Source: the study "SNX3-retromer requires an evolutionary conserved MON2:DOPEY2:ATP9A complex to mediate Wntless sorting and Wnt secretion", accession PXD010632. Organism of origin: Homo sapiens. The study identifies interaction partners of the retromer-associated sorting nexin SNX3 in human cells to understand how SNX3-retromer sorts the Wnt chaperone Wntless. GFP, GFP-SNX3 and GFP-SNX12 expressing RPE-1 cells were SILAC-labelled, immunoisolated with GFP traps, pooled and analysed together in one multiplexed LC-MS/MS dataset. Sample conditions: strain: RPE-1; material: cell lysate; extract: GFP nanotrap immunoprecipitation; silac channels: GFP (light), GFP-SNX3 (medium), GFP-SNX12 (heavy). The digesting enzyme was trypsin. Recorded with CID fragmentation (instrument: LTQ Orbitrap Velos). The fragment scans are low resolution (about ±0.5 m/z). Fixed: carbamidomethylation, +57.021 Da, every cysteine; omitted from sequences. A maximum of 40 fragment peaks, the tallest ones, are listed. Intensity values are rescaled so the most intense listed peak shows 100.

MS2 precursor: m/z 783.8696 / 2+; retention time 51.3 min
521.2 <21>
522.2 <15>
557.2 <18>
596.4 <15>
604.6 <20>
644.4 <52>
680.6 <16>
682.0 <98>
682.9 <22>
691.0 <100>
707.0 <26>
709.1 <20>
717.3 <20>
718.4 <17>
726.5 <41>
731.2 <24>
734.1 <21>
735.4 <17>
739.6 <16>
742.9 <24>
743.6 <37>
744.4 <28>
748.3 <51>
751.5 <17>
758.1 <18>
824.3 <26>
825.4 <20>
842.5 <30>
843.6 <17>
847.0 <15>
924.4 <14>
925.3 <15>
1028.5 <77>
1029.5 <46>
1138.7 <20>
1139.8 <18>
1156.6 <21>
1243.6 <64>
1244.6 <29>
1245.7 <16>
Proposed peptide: DAHSQGEVVSCLEK(+8) - firm
Mods: a heavy SILAC label on K14; Chemical formula: C57[13C]6H103N17[15N]2O25S; Error: +0.7 ppm; Cleavages seen: 10 of 13; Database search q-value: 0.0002; Protein: Golgi apparatus protein 1 (GLG1, Q92896); Location: 259-272; Species: Homo sapiens; Measured neutral mass: 1565.725 Da; Residues the ladder does not order: C11-K14
Peak identities:
m/z 521.2: b5-H2O
m/z 557.2: y4
m/z 596.4: b6
m/z 644.4: y5
m/z 691.0: y12^2
m/z 726.5: y13^2
m/z 824.3: b8
m/z 842.5: y7
m/z 843.6: y7 M+1
m/z 1028.5: y9
m/z 1029.5: y9 M+1
m/z 1156.6: y10
m/z 1243.6: y11
m/z 1244.6: y11 M+1